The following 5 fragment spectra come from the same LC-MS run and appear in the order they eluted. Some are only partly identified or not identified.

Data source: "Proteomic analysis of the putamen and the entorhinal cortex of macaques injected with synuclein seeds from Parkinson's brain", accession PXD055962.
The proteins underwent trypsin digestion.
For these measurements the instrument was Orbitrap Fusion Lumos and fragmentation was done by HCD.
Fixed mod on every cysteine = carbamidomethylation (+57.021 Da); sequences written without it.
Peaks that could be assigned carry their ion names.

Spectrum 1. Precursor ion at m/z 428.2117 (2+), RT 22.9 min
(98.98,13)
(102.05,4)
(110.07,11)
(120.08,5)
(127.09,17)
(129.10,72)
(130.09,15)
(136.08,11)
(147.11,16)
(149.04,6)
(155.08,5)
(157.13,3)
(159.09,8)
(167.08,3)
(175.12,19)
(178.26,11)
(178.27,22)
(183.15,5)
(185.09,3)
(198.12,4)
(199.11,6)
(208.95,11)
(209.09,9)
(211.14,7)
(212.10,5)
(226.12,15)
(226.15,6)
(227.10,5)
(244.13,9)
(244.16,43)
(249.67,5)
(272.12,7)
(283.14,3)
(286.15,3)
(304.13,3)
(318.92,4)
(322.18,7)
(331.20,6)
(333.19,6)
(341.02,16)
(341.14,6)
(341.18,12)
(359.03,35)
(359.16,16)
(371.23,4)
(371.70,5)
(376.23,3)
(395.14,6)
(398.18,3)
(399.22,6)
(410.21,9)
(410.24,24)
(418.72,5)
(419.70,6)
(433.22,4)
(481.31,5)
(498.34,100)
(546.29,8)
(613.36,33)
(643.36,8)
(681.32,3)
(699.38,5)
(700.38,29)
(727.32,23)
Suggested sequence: none found

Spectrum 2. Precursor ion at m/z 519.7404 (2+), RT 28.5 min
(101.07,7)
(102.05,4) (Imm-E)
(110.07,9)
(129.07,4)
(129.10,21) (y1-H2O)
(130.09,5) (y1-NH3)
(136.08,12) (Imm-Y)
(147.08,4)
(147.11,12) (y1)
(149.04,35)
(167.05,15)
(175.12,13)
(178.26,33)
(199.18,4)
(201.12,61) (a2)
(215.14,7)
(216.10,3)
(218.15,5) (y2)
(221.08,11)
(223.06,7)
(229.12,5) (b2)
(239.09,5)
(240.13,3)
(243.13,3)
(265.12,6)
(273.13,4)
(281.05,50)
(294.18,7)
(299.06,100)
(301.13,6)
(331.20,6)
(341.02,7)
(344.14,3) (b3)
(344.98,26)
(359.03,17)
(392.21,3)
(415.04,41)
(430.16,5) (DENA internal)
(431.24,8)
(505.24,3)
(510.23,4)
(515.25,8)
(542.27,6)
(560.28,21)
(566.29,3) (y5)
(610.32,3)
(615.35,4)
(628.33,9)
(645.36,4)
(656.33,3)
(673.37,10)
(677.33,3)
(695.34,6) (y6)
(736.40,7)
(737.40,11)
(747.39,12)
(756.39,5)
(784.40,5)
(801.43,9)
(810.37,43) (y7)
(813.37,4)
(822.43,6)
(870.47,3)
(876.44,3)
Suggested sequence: DIDENAYAK, 75%

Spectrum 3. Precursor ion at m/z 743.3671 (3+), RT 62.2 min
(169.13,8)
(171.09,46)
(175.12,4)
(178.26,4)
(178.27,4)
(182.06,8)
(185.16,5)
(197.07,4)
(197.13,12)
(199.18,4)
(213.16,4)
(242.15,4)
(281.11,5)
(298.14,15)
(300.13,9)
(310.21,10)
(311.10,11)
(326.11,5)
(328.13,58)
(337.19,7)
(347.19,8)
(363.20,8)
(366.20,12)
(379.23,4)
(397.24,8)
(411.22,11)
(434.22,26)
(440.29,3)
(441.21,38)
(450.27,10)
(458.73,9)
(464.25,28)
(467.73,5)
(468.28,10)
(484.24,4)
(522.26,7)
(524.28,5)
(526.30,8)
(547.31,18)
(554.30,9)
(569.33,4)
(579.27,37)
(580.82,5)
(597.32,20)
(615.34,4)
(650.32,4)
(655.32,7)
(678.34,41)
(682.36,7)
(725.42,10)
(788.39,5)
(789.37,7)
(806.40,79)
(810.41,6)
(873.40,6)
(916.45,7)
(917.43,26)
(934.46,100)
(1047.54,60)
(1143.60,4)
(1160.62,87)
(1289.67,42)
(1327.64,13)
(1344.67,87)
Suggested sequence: none found

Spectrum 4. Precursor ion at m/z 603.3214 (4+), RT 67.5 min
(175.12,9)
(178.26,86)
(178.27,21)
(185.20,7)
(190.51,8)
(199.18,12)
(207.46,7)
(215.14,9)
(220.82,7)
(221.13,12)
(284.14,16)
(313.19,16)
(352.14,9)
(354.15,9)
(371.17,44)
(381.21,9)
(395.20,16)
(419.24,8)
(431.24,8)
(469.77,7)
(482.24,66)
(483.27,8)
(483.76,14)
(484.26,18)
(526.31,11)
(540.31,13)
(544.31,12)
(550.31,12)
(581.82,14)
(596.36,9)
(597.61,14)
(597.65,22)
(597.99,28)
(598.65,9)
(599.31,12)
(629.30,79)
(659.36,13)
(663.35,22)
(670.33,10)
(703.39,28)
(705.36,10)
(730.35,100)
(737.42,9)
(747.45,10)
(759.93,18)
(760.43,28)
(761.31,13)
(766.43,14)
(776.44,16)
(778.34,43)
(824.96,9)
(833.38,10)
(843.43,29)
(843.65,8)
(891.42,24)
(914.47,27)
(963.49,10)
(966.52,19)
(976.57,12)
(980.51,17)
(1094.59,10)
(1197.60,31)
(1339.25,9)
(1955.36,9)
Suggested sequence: unassigned
Seems to contain ions of: CPLLKPWALTFSYGR [z=3] - y1 175.12, b3 371.17, y3 395.20, y4 482.24, b4 484.26, y5 629.30, y6 730.35, y7 843.43, y8 914.47, b8 966.52, y10 1197.60

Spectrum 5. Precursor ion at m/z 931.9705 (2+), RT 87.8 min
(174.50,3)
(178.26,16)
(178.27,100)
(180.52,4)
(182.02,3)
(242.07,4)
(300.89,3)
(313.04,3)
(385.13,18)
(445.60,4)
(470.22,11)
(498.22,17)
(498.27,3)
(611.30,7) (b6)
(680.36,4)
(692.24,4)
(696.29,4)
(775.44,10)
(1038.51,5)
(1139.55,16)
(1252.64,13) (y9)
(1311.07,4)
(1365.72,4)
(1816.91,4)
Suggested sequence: WAQGAPELEQERRHR, 40%